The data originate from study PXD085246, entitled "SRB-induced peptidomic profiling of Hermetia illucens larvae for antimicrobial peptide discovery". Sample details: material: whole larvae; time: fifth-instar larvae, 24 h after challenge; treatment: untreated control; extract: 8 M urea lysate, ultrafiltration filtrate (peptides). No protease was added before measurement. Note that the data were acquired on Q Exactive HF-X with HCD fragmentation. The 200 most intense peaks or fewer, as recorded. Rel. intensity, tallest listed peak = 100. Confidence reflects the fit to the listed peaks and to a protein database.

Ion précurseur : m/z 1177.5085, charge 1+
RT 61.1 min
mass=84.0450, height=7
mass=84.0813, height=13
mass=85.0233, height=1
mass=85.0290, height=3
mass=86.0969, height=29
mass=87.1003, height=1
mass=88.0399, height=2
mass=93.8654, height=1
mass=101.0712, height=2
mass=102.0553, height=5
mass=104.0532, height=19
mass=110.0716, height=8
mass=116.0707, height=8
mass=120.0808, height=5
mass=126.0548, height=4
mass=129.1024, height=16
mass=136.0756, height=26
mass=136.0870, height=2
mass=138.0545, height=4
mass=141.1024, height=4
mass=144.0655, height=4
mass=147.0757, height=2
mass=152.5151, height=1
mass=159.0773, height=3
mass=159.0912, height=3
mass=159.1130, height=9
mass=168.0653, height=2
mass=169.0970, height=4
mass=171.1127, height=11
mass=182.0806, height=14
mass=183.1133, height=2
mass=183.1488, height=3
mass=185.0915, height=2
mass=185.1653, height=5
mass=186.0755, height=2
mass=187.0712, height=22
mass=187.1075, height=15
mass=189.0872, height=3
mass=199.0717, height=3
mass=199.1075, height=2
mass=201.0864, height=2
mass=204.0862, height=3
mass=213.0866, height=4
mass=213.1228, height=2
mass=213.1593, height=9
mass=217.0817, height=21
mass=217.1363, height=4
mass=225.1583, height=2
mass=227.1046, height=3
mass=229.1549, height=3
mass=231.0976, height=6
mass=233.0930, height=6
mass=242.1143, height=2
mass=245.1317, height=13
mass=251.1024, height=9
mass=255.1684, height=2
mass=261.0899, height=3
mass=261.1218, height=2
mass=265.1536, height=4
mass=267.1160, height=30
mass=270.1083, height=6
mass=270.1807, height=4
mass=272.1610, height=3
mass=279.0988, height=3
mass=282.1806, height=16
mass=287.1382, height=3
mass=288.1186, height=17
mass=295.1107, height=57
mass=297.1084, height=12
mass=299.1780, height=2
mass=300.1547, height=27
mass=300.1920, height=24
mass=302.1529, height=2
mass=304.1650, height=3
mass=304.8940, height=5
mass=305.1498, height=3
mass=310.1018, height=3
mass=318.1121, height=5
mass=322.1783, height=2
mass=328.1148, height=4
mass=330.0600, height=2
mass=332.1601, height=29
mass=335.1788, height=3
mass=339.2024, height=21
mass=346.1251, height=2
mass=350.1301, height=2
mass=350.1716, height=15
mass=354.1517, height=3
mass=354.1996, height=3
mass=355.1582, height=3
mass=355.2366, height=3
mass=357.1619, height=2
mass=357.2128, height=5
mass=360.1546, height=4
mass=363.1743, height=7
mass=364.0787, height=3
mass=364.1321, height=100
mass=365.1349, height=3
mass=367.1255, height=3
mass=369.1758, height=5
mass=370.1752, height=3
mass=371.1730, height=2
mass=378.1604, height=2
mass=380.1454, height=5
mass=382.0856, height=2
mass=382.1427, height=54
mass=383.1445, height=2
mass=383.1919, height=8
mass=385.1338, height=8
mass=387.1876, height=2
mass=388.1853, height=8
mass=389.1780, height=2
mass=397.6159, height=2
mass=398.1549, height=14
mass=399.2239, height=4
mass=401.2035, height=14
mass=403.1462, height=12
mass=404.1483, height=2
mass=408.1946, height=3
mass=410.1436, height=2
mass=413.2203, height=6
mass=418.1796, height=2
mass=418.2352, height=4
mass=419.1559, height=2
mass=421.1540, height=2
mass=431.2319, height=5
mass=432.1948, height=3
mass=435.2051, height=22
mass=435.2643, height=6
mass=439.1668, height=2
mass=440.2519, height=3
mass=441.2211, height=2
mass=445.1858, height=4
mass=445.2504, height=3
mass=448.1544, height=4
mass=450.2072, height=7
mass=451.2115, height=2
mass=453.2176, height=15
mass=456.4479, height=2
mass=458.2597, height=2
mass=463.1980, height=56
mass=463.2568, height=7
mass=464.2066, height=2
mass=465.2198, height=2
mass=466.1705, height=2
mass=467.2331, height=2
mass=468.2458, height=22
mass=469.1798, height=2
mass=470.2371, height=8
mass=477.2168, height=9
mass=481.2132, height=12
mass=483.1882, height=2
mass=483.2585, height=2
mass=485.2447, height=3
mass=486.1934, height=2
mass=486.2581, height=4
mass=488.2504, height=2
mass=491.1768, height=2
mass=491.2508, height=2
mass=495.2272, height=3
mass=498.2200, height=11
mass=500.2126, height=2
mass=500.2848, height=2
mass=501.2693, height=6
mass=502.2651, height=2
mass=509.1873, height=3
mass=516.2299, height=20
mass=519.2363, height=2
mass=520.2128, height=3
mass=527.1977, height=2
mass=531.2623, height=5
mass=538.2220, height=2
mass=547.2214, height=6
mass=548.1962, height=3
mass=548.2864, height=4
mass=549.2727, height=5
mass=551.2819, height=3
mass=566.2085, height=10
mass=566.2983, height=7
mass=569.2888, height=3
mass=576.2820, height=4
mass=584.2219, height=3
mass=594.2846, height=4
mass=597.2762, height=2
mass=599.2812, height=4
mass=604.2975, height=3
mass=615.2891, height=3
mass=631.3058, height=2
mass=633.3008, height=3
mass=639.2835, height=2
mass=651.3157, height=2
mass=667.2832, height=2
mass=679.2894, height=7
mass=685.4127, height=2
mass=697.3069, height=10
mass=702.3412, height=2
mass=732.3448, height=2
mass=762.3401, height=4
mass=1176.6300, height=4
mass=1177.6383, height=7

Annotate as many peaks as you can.
immonium E-H2O 84.0450, immonium L/I 86.0969, immonium L/I isotope 87.1003, immonium D 88.0399, immonium E 102.0553, immonium M 104.0532, immonium Y 136.0756, y1 182.0806, a2 267.1160, internal-GET-H2O 270.1083, internal-VLG 270.1807, y2-H2O 279.0988, internal-SVL-H2O 282.1806, internal-GET 288.1186, b2 295.1107, y2 297.1084, internal-LGE 300.1547, internal-SVL 300.1920, internal-ETD-H2O 328.1148, internal-YSV-H2O 332.1601, internal-ETD 346.1251, internal-YSV 350.1716, a3 354.1517, internal-SVLG 357.2128, y3-H2O 380.1454, b3 382.1427, b3 isotope 383.1445, y3 398.1549, internal-VLGE 399.2239, internal-LGET 401.2035, internal-GETD 403.1462, internal-GETD isotope 404.1483, a4 453.2176, internal-YSVL 463.2568, b4 481.2132, y4-H2O 509.1873, y4 527.1977, y5-H2O 566.2085, b5-H2O 576.2820, y5 584.2219, b6-H2O 633.3008, b6 651.3157, y6-H2O 679.2894, y6 697.3069, b7-H2O 762.3401

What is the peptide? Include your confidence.
MYSVLGETDY
Reliability: 0.99